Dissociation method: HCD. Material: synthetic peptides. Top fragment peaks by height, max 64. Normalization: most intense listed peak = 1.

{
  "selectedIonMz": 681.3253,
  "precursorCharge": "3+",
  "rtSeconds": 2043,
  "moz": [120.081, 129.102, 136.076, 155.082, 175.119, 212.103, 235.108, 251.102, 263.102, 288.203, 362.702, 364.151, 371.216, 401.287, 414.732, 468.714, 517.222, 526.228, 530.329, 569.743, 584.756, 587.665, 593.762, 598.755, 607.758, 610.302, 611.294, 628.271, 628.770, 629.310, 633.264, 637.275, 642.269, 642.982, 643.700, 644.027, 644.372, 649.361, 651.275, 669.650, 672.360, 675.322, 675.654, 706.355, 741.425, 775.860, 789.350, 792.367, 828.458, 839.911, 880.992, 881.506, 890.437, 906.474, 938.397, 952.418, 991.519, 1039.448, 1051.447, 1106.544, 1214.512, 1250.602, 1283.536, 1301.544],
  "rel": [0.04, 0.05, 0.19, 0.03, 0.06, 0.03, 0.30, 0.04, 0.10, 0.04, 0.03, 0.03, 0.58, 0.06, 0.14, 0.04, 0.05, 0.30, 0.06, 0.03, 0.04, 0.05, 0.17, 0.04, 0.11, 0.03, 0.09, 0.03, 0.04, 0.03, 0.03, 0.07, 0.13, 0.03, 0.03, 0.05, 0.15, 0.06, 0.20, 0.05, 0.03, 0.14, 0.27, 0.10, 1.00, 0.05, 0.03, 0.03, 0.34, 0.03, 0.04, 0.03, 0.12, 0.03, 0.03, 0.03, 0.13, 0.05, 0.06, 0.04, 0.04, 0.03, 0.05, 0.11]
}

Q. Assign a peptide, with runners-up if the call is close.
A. DFTKHYGSDYSPNELLR [firm]

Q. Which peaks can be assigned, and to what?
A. y6 at 741.425, y6²⁺ at 371.216, y7 at 828.458, a2 at 235.108, b9²⁺ at 526.228, p-NH3³⁺ at 675.654, b11²⁺ at 651.275, imm Y at 136.076, y5 at 644.372, p-H2O³⁺ at 675.322, y7²⁺ at 414.732, y8 at 991.519, b11-H2O²⁺ at 642.269, y15²⁺ at 890.437, b10²⁺ at 607.758, b11 at 1301.544, b2 at 263.102, b5-H2O at 611.294, y4 at 530.329, y1 at 175.119, b9 at 1051.447, y3 at 401.287, y13²⁺ at 775.860, b11-H2O at 1283.536, b9-H2O²⁺ at 517.222, b10 at 1214.512, y9 at 1106.544, b8²⁺ at 468.714, internal YS at 251.102, imm F at 120.081, b10-H2O²⁺ at 598.755, y2 at 288.203, y11 at 1250.602, b6 at 792.367, y16³⁺ at 642.982, y6-NH3²⁺ at 362.702, b3 at 364.151, internal PN at 212.103, y14²⁺ at 839.911, b5 at 629.310